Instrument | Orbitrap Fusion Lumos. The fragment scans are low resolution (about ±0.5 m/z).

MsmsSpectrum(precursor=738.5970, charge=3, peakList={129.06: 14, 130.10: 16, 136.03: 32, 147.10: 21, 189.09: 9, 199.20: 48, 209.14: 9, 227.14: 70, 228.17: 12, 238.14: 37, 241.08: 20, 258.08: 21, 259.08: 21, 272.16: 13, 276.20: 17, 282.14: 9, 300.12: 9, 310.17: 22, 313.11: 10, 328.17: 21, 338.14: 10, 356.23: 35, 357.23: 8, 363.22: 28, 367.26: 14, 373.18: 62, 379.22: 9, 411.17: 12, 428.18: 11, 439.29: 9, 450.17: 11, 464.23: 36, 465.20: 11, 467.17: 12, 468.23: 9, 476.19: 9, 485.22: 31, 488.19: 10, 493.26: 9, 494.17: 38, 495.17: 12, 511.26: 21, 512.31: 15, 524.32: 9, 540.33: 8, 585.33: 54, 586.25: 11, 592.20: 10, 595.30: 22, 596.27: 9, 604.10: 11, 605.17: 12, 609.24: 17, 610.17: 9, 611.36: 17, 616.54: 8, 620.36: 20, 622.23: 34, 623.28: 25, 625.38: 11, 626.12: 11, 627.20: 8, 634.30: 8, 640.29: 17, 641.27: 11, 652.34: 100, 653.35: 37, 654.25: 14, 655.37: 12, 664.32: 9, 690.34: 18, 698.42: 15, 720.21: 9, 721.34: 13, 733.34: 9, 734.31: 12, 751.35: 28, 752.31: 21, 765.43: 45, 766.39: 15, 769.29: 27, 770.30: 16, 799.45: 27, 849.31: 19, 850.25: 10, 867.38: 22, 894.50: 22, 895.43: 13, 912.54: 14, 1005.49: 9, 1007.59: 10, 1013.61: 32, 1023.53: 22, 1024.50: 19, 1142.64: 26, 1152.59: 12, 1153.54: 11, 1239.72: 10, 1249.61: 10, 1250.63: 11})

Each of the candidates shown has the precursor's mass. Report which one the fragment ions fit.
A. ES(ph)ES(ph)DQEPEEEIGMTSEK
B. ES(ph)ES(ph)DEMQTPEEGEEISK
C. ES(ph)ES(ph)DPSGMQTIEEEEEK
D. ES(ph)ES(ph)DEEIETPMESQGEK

ES(ph)ES(ph)DQEPEEEIGMTSEK, option A.

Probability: 99%
What each peak is: 130.10 -> y1-NH3 | 147.10 -> y1 | 199.20 -> b2-H3PO4 | 276.20 -> y2 | 328.17 -> b3-H3PO4 | 363.22 -> y3 | 464.23 -> y4 | 465.20 -> y4 iso1 | 595.30 -> y5 | 625.38 -> y11++ | 634.30 -> y6-H2O | 652.34 -> y6 | 653.35 -> y6 iso1 | 765.43 -> y7 | 766.39 -> y7 iso1 | 894.50 -> y8 | 895.43 -> y8 iso1 | 1023.53 -> y9 | 1152.59 -> y10 | 1153.54 -> y10 iso1 | 1249.61 -> y11